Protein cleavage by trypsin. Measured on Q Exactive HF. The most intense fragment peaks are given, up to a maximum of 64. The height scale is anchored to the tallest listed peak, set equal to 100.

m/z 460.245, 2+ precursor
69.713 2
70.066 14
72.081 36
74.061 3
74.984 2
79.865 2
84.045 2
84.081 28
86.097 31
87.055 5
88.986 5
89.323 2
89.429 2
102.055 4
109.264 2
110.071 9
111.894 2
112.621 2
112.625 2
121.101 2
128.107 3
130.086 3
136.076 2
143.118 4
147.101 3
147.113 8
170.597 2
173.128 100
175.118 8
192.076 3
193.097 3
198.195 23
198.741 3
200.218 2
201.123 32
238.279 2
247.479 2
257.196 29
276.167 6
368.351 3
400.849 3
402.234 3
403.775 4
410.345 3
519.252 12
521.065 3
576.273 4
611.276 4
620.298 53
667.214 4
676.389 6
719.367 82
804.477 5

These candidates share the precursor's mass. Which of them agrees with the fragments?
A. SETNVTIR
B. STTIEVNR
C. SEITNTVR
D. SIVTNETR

The peptide is SIVTNETR (D). Matched ions (b and y): 1 for A, 1 for B, 1 for C and 6 for D.

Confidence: 95%
Fragment matches: imm(V) = 72.081 | imm(T) = 74.061 | imm(E-H2O) = 84.045 | imm(L/I) = 86.097 | imm(N) = 87.055 | imm(E) = 102.055 | a2 = 173.128 | y1 = 175.118 | b2 = 201.123 | y2 = 276.167 | y4 = 519.252 | y5 = 620.298 | y6 = 719.367